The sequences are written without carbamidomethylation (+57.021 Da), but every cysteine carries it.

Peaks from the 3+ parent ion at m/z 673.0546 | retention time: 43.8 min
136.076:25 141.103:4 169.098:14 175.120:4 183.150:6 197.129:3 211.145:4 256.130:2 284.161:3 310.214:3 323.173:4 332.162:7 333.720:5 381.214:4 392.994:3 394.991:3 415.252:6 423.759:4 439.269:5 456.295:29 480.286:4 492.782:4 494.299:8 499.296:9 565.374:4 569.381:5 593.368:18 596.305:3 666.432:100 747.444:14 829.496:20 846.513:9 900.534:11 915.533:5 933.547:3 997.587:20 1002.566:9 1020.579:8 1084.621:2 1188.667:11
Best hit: VPSPVLPGVSSPAYPIPALR
ID confidence: confident
Lower-ranked matches: none
Molecular formula: C95H153N23O25; Theoretical neutral mass: 2016.1408 Da; Precursor error: +0.6 ppm; Share of listed intensity explained: 94%; Backbone bonds with an ion: 15 of 19; Protein: Hairy/enhancer-of-split related with YRPW motif-like protein (HEYL, Q9NQ87); Position in protein: 199-218; Taxon: Homo sapiens
Assignments:
imm. Y: 136.076
PA-CO internal: 141.103
PA internal: 169.098
y1: 175.120
LP-CO internal: 183.150
b2: 197.129
LP internal: 211.145
SPA internal: 256.130
b3: 284.161
PVL internal: 310.214
PAY internal: 332.162
y6²⁺: 333.720
b4: 381.214
y7²⁺: 415.252
y4-NH3: 439.269
y4: 456.295
b5: 480.286
PSPVL internal: 494.299
y9²⁺: 499.296
a6: 565.374
y5: 569.381
b6: 593.368
y6: 666.432
b8: 747.444
y7: 829.496
b9: 846.513
y8: 900.534
b10-H2O: 915.533
b10: 933.547
y9: 997.587
b11-H2O: 1002.566
b11: 1020.579
y10: 1084.621
b13: 1188.667

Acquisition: The origin of the sample is Homo sapiens. The proteins had been digested by trypsin. Fragmentation | HCD.